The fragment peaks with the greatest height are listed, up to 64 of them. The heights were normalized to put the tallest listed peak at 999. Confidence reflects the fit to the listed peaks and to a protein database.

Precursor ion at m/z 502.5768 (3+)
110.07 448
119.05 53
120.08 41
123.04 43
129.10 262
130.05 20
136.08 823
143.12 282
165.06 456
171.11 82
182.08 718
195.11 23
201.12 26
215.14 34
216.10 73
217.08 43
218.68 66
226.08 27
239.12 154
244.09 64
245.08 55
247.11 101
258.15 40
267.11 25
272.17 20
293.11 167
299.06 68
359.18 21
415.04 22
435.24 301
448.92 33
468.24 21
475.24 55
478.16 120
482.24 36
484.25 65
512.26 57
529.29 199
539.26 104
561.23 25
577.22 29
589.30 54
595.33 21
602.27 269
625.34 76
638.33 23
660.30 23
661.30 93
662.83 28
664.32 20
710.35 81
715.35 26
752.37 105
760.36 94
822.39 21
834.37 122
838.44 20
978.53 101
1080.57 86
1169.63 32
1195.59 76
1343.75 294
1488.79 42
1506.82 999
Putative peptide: HTKDLDKELDEY
Match probability: 99%
Modifications: none | Formula: C65H100N16O25 | Monoisotopic mass: 1504.7046 Da | Precursor error: +2.7 ppm | Matched intensity: 35% | Bonds covered: 9 of 11 | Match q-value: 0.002 | Protein: Phosphorylated adapter RNA export protein (PHAX, Q9H814) | Protein positions: 167-178 | Residues the ladder does not order: H1-T2, K3-D4
Explained peaks:
m/z 136.08: Y immonium
m/z 182.08: y1+
m/z 110.07: H immonium
m/z 293.11: y2-H2O+
m/z 239.12: b2+
m/z 1080.57: b9+
m/z 710.35: b6+
m/z 1195.59: b10+
m/z 484.25: b8++
m/z 475.24: b8-H2O++
m/z 589.30: b10-H2O++
m/z 482.24: b4+
m/z 662.83: b11++
m/z 595.33: b5+
m/z 838.44: b7+

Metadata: Sample organism: Homo sapiens. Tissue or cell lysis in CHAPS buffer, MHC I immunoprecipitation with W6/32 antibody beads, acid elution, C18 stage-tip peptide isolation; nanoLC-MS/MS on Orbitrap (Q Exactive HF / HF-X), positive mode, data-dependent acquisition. Sample conditions: extract: MHC class I immunoprecipitated peptides. These are peptides measured without any protease digest.